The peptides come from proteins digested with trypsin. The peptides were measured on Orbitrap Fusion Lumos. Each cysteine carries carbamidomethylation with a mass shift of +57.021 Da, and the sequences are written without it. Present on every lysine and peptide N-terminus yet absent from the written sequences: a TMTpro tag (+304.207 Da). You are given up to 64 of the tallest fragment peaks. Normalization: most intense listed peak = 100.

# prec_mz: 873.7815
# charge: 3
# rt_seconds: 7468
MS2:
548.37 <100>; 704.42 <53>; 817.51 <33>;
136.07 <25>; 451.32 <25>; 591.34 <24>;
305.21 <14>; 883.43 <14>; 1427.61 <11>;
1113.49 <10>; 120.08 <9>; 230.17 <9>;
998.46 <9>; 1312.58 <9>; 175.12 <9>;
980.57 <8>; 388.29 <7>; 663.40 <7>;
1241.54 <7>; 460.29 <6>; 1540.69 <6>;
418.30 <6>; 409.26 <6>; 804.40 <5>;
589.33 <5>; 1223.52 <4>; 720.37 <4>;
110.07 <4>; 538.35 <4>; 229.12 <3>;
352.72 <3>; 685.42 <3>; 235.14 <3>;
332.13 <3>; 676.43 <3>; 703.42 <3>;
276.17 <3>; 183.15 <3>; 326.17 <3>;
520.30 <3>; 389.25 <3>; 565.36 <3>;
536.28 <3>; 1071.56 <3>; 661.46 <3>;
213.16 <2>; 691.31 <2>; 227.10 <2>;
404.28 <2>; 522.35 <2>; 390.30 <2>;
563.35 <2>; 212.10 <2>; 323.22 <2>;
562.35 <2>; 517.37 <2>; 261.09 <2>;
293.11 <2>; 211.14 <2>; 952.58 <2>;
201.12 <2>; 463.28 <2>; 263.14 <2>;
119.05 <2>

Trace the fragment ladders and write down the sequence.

Taking the precursor at m/z 873.7815 with its charge of 3+, we get a neutral mass of 2618.323 Da.

The y-ion series, read from the C-terminus, with a start of 19.018 (water plus a proton):
y1 175.12: +156.10 = R
y2 276.17: +101.05 = T
y3 389.25: +113.08 = L/I
y4 460.29: +71.04 = A
y5 589.33: +129.04 = E
y6 720.37: +131.04 = M
y7 883.43: +163.06 = Y
y8 998.46: +115.03 = D
y9 1113.49: +115.03 = D
y10 1241.54: +128.05 = Q
y11 1312.58: +71.04 = A
y12 1427.61: +115.03 = D
y13 1540.69: +113.08 = L/I
Remaining mass between the last y ion and MH+: 1078.64 = a stretch that the mass alone does not identify

The b-ion series, read from the N-terminus, with a start of 1.007 (one proton):
b2 463.28: +462.27 = a gap that fits A + S, or G + T, after taking off the terminal +304.21 (order open)
b3 520.30: +57.02 = G
b4 591.34: +71.04 = A
b5 704.42: +113.08 = L/I
b6 817.51: +113.09 = L/I
b7 980.57: +163.06 = Y

From b 980.57, y 1540.69 and the neutral mass: 99.08 = V

What the steps support is [gap 462.27]GALLYVLDAQDDYMEALTR; they leave the rest open. Mass does not tell L from I, so L stands for either.

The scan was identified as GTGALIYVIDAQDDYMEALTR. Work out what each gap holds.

462.27 = [TMTpro]-GT (calculated 462.276)
Whole peptide: calculated 2618.322 Da, measured 2618.323.

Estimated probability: 99%
Fragment ions:
Y immonium: 136.07
y1: 175.12
internal ID-28: 201.12
internal VI: 213.16
internal ID: 229.12
internal YV-28: 235.14
internal ME: 261.09
internal YV: 263.14
y2: 276.17
cleaved tag: 305.21
internal MEA: 332.13
y3: 389.25
y4: 460.29
b2: 463.28
b3: 520.30
a4: 563.35
y5: 589.33
b4: 591.34
a5: 676.43
b5: 704.42
y6: 720.37
b6: 817.51
y7: 883.43
a7: 952.58
b7: 980.57
y8: 998.46
y9: 1113.49
y10-18: 1223.52
y10: 1241.54
y11: 1312.58
y12: 1427.61
y13: 1540.69